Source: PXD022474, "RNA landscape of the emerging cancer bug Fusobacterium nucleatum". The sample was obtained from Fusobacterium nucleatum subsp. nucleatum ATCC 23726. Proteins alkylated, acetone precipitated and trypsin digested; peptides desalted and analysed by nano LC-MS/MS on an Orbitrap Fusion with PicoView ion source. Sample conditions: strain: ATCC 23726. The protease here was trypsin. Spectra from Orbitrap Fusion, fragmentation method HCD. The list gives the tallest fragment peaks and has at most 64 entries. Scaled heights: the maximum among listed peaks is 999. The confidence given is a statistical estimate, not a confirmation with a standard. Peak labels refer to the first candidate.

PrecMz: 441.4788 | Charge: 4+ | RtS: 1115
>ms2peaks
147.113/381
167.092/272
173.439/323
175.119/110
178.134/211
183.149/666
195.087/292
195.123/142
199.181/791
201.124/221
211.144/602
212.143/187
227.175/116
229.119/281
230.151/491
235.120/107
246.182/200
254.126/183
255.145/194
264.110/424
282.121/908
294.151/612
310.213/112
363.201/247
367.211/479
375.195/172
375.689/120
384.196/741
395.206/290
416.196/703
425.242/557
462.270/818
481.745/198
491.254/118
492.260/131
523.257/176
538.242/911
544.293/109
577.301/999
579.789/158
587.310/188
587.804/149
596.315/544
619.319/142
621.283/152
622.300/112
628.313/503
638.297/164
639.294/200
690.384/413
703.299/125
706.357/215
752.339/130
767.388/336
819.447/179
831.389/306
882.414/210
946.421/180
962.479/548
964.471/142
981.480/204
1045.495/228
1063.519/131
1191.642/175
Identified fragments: 147.11 (y1); 199.18 (a2); 227.18 (b2); 230.15 (y2-CH4SO); 294.15 (y2); 384.20 (y6-CH4SO++); 416.20 (y6++); 579.79 (y9++); 596.32 (y10-CH4SO++); 619.32 (y10-H2O++); 628.31 (y10++); 767.39 (y6-CH4SO); 831.39 (y6); 882.41 (y7-CH4SO); 946.42 (y7); 981.48 (y8-CH4SO); 1045.50 (y8)
Peptide call: ILSGHPLVDHREDM[+15.9949]K
Confidence in the match: near certain
Mods: oxidation on M14 | Elemental formula: C75H123N23O24S | Intensity explained: 33% | From protein: UDP-3-O-acylglucosamine N-acyltransferase (lpxD, Q8R6D9) | Location: 296-310 | Species: Fusobacterium nucleatum